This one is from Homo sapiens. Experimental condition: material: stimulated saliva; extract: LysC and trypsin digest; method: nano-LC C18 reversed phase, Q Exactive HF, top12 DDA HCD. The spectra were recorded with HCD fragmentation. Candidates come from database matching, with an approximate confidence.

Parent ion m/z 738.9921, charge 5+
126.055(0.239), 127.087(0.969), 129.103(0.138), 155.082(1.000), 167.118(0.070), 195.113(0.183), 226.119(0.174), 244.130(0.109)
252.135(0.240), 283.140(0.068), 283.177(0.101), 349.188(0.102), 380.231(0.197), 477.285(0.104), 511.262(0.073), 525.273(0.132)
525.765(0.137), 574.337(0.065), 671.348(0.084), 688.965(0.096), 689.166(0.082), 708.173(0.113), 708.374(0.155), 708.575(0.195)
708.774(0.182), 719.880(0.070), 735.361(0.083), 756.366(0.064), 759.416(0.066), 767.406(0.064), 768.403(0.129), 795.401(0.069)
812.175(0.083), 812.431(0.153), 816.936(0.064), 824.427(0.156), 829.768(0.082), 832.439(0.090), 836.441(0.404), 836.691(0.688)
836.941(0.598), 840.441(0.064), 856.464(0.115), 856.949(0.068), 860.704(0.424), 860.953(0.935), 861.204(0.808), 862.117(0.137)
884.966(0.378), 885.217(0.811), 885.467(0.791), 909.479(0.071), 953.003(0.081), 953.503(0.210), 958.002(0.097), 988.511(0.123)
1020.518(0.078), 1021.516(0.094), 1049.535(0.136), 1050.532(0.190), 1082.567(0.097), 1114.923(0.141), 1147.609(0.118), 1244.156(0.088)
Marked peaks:
- 127.087: a2
- 129.103: y1-H2O
- 155.082: b2
- 252.135: b3
- 283.140: int PQG
- 283.177: int PGK
- 349.188: b4
- 380.231: int PPGK
- 477.285: int PPPGK
- 525.765: y11 2+
- 574.337: int PPPPGK
- 708.173: y37 5+
- 708.374: y37 5+ M+1
- 708.575: y37 5+ M+2
- 708.774: y37 5+ M+3
- 767.406: y8
- 812.431: y17 2+
- 824.427: y9
- 829.768: y26 3+
- 862.117: y27 3+
- 884.966: b19-NH3 2+
- 885.467: b19-NH3 2+ M+1
- 988.511: y31 3+
- 1050.532: y11
- 1082.567: y34 3+
- 1114.923: y35 3+
Peptide call: GPPPPPGKPQGPPPQGGNKPQGPPPPGKPQ[Deamidated]GPPPQGGSK
How sure: medium, 65%
Lower-ranked matches: GPPPPPGKPQGPPPQGGNKPQ[Deamidated]GPPPPGKPQGPPPQGGSK - very low, 10%; GPPPPPGKPQGPPPQGGNKPQGPPPPGKPQGPPPQGGSK selected as M+1 - very low, 5%